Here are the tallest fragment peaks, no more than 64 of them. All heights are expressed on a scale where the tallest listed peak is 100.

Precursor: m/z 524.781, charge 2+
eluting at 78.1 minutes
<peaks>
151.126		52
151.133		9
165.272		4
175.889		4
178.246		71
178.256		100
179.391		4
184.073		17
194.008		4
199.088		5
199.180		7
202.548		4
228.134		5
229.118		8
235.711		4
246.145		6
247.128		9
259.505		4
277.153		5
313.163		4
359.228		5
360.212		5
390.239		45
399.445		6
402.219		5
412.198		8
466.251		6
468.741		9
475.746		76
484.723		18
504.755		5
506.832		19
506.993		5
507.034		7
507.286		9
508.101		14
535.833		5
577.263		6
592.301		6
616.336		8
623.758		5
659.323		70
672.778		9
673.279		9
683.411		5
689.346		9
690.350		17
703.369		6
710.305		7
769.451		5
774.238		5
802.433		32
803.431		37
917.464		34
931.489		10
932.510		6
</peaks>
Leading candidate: YLLPESVDL
Chance of being right: 0.99
Chemical formula: C49H77N9O16 | Explained intensity: 25% | Backbone bonds with an ion: 6 of 8 | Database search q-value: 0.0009 | Protein match: Serine/threonine/tyrosine-interacting-like protein 1 (STYXL1, Q9Y6J8) | Organism: Homo sapiens
Ion assignments: 229.12 y2-H2O, 247.13 y2, 277.15 b2, 390.24 b3, 616.34 b5, 659.32 y6, 703.37 b6, 802.43 b7, 917.46 b8

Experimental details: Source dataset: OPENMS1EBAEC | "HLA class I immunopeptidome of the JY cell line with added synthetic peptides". Taxonomy: Homo sapiens. Protease treatment was omitted before the peptides were measured. Precursors were fragmented using CID.